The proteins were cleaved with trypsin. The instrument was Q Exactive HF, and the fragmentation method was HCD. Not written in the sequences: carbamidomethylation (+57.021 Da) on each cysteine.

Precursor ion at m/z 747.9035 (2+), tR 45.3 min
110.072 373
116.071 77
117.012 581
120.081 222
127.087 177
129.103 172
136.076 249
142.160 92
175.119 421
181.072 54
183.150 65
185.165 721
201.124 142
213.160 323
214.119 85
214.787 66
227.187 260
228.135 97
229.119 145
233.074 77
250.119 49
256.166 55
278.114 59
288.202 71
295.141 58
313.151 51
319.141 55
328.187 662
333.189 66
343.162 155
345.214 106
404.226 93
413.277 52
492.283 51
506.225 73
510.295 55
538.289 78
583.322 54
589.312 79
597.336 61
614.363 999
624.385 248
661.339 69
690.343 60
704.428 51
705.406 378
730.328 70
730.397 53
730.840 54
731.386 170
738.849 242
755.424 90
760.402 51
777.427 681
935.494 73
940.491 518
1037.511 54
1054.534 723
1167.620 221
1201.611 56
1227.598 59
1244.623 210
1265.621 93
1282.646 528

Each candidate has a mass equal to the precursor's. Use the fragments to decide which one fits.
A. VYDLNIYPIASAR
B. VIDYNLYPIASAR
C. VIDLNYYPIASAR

Which one? C, VIDLNYYPIASAR. Series b and y, matched ions: 5 for A, 9 for B and 11 for C.

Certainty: secure
Peak identities: immonium Y 136.08, y(1) 175.12, a(2) 185.17, int. ID-CO 201.12, b(2) 213.16, int. LN 228.14, int. ID 229.12, int. NY-CO 250.12, int. NY 278.11, b(3) 328.19, y(3) 333.19, int. DLN 343.16, y(4) 404.23, int. DLNY 506.23, b(5)-NH3 538.29, y(6)-NH3 597.34, y(6) 614.36, y(7)-NH3 760.40, y(7) 777.43, y(8) 940.49, y(9)-NH3 1037.51, y(9) 1054.53, y(10) 1167.62, y(11)-NH3 1265.62, y(11) 1282.65